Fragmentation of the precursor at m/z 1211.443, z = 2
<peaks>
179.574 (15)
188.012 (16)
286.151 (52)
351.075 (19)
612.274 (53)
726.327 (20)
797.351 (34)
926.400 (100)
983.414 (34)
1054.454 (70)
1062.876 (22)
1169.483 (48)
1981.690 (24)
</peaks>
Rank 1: ERPNDNAEGADGDDNSDSDNADE
Certainty: 90%
Calculated mass: 2420.8709 Da; Matched intensity: 81%; Cleavages seen: 8 of 22; Taxon: Pseudomonas aeruginosa; Observed mass: 2420.871 Da; Order not fixed by the main ion series: E1-R2, P3-D5, G12-E23
Fragment ions: 926.40 b8, 1054.45 b10, 612.27 b5, 286.15 b2, 1169.48 b11, 797.35 b7, 983.41 b9, 726.33 b6

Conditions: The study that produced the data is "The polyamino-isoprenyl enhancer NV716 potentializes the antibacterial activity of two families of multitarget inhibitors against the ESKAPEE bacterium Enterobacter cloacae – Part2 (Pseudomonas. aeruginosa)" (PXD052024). Taxonomy: Pseudomonas aeruginosa BWHPSA046. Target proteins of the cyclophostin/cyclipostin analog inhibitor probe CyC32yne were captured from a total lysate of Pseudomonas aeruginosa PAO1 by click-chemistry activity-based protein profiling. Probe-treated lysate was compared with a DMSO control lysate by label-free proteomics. Experimental condition: strain: PAO1; material: total cell lysate; extract: streptavidin enrichment of desthiobiotin-clicked proteins. Digestion enzyme: trypsin. Spectra were acquired on Q Exactive Plus. Charge deconvolution was applied to those fragments whose charge was readable.